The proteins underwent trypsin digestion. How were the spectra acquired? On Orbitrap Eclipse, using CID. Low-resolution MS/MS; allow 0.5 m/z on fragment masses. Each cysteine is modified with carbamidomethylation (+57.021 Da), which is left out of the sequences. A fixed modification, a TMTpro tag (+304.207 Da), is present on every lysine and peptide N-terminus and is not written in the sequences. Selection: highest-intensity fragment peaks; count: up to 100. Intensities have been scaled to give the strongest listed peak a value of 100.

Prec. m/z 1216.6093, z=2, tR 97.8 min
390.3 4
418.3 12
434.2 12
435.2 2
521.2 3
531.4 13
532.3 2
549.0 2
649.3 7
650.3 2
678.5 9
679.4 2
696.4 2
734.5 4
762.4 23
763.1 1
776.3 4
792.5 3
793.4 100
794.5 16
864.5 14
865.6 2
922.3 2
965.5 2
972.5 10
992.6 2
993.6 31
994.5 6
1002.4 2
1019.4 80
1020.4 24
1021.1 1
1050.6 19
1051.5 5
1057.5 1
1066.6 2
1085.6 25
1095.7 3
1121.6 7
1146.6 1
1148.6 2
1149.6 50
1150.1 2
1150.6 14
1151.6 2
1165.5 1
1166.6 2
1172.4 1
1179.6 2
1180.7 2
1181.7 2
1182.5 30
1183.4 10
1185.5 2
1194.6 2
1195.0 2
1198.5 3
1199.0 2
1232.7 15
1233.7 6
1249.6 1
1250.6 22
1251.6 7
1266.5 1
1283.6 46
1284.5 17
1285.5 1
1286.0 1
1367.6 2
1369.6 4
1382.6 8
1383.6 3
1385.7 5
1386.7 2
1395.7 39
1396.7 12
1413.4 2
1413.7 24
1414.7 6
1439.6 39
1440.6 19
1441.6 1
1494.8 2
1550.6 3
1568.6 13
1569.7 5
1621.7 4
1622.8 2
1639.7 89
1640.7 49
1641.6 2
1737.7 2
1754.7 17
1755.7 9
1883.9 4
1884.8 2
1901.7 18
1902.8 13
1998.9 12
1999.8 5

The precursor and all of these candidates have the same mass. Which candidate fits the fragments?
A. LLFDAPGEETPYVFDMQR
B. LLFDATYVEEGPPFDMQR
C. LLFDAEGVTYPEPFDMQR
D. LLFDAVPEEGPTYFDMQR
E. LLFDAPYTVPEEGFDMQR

Option C. For the b and y ions, the match counts are 16 for A, 16 for B, 25 for C, 15 for D and 15 for E.

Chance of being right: 0.99
Annotated peaks:
  390.3 a1
  418.3 b1
  434.2 y3
  435.2 y3 iso1
  531.4 b2
  532.3 b2 iso1
  678.5 b3
  679.4 b3 iso1
  793.4 b4
  794.5 b4 iso1
  864.5 b5
  865.6 b5 iso1
  922.3 y7
  965.5 a6
  993.6 b6
  994.5 b6 iso1
  1002.4 y8-NH3
  1019.4 y8
  1020.4 y8 iso1
  1050.6 b7
  1051.5 b7 iso1
  1121.6 a8
  1149.6 b8
  1182.5 y9
  1183.4 y9 iso1
  1232.7 b9-H2O
  1233.7 b9-H2O iso1
  1250.6 b9
  1251.6 b9 iso1
  1283.6 y10
  1284.5 y10 iso1
  1382.6 y11
  1383.6 y11 iso1
  1385.7 a10
  1395.7 b10-H2O
  1396.7 b10-H2O iso1
  1413.7 b10
  1414.7 b10 iso1
  1439.6 y12
  1440.6 y12 iso1
  1550.6 y13-H2O
  1568.6 y13
  1569.7 y13 iso1
  1639.7 y14
  1640.7 y14 iso1
  1737.7 y15-NH3
  1754.7 y15
  1755.7 y15 iso1
  1901.7 y16
  1902.8 y16 iso1
  1998.9 b15
  1999.8 b15 iso1